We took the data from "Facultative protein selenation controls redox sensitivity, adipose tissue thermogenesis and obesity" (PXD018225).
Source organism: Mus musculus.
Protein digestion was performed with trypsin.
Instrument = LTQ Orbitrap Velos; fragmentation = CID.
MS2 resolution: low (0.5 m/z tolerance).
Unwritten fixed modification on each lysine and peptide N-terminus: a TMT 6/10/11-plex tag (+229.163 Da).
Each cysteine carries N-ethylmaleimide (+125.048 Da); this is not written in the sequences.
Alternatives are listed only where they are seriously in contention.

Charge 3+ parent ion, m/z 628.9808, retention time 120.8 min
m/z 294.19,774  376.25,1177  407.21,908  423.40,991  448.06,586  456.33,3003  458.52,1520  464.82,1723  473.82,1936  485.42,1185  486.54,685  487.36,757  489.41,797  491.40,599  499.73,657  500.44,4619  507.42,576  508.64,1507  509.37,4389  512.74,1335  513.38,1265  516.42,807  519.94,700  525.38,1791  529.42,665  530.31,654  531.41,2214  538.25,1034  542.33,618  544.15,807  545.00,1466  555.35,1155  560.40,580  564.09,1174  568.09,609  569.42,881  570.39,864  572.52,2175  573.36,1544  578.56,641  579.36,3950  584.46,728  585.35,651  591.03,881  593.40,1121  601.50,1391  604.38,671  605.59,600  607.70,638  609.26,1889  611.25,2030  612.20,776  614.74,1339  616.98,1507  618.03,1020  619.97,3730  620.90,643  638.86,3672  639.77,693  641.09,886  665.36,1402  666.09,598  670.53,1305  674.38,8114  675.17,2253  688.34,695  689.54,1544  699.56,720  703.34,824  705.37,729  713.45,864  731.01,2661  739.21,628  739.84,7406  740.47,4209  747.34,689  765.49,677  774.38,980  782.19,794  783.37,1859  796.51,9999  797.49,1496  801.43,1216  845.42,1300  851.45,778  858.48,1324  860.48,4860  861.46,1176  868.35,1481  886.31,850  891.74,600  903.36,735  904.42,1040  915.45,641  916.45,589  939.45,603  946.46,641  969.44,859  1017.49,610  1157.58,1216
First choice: VAMQDATAQMAMLQF (prob. 0.90)
Modifications: only the fixed ones; Elemental formula: C78[13C]4H134N19[15N]O24S3; Theoretical neutral mass: 1883.9147 Da; From protein: Aconitate hydratase, mitochondrial (Aco2, Q99KI0); Position in protein: 96-110; Cleavage: one end was not made by the enzyme; Stretches of unproven order: V1-M3, Q4-D5
Labelled peaks: 796.51 [b13^2], 674.38 [b11^2], 739.84 [b12^2], 860.48 [b14^2], 500.44 [b8-H2O^2], 509.37 [b8^2], 740.47 [y6], 638.86 [b10^2], 531.41 [b3], 473.82 [b7^2], 609.26 [y5], 868.35 [y7], 845.42 [b6], 513.38 [b3-H2O], 538.25 [y4], 774.38 [b5], 407.21 [y3], 294.19 [y2], 946.46 [b7], 1017.49 [b8], 939.45 [y8]